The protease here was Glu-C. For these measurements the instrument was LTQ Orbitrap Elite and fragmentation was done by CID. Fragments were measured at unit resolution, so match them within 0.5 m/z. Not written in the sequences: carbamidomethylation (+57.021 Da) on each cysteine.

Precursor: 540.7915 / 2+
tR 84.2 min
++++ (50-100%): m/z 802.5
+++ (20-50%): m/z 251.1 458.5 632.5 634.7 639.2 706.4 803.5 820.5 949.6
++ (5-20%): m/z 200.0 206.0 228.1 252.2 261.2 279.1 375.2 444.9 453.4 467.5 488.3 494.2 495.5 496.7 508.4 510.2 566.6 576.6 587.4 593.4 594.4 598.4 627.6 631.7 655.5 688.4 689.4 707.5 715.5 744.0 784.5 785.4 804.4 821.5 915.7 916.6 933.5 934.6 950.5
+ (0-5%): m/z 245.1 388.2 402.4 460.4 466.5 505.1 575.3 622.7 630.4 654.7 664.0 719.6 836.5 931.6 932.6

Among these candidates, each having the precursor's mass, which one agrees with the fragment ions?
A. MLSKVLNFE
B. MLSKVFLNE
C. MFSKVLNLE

C, i.e. MFSKVLNLE. The b and y ions that match come to 7 for A, 8 for B and 14 for C.

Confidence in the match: 99%
Ions assigned:
a2: 251.1
y2 or b2-H2O: 261.2
b2: 279.1
y3: 375.2
b8++: 467.5
y4: 488.3
b4: 494.2
b5-H2O: 575.3
y5: 587.4
b5: 593.4
b6-H2O: 688.4
b6: 706.4
b6 13C: 707.5
y6: 715.5
y7-H2O: 784.5
y7-NH3: 785.4
y7: 802.5
y7 13C: 803.5
b7: 820.5
b7 13C: 821.5
y8-H2O: 931.6
b8: 933.5
b8 13C: 934.6
y8: 949.6
y8 13C: 950.5